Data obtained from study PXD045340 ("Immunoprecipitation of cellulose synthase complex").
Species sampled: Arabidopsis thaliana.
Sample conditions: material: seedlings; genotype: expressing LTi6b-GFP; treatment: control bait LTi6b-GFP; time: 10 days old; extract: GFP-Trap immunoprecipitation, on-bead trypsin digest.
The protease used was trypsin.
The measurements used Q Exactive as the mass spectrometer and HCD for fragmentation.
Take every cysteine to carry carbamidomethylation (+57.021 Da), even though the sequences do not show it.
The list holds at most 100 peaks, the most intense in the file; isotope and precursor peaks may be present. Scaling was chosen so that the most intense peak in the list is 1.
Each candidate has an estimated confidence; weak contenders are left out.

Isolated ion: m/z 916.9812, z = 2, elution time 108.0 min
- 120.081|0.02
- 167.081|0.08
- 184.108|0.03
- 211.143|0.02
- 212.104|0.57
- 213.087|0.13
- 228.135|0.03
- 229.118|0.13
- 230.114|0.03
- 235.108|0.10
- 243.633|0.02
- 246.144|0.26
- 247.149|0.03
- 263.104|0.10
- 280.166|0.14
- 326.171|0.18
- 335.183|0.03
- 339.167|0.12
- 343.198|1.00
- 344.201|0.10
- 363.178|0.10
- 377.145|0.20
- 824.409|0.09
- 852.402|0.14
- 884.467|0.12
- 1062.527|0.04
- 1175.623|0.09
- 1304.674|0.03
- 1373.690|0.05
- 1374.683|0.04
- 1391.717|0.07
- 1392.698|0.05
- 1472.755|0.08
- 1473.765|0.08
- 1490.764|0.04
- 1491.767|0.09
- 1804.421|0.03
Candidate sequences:
1. DFNLPQHPLIESVPNL [high]
PTMs: none
Chemical formula: C84H129N21O25
Mass error: +0.5 ppm
Share of listed intensity explained: 81%
Species: Arabidopsis thaliana
Precursor neutral mass: 1831.948 Da
Order not shown by the fragments: D1-F2, L4-H7, P8-L9, N15-L16
Matched peaks: 120.08 = Imm-F, 184.11 = internal PN-CO, 211.14 = internal LP, 212.10 = internal PN, 228.14 = y2-H2O+, 229.12 = y2-NH3+, 235.11 = a2+, 246.14 = y2+, 247.15 = y2+ iso1, 263.10 = b2+, 326.17 = y3-NH3+, 343.20 = y3+, 344.20 = y3+ iso1, 363.18 = internal PQH, 377.15 = b3+, 824.41 = a7+, 852.40 = b7+, 1062.53 = b9+, 1175.62 = b10+, 1304.67 = b11+, 1373.69 = b12-H2O+, 1374.68 = b12-H2O+ iso1, 1391.72 = b12+, 1472.76 = b13-H2O+, 1473.77 = b13-H2O+ iso1, 1490.76 = b13+